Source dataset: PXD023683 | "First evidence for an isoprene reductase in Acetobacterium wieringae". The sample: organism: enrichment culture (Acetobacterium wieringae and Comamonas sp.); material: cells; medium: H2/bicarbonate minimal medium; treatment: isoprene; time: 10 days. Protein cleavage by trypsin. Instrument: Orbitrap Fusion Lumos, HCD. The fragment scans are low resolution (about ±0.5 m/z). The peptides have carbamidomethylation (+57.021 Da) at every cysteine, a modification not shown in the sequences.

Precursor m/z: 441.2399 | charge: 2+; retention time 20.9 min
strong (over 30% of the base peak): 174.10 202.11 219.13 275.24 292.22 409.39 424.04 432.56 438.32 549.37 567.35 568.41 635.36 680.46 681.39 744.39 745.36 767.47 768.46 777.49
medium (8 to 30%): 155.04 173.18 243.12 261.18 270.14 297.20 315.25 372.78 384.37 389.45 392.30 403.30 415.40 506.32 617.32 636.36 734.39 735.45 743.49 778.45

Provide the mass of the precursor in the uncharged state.
First m/z − 1.00728, then × 2: 880.465 Da.

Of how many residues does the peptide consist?
Its length is 7 residues.

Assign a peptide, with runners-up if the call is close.
NSIEYKK [secure, 99%]

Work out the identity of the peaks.
mz,ion
275.24,y2
438.32,y3
567.35,y4
680.46,y5
767.47,y6
384.37,y6^2
202.11,b2
315.25,b3
297.20,b3-18
174.10,a2
432.56,prec-18^2
568.41,y4 isotope
681.39,y5 isotope
768.46,y6 isotope

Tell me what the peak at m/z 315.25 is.
Ion b3 is the peak at m/z 315.25: the first 3 residues (NSI), charge 1+.

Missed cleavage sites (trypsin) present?
1, on the C-terminal side of K6.

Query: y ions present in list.
y2, y3, y4, y5 and y6.

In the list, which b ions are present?
b2 and b3.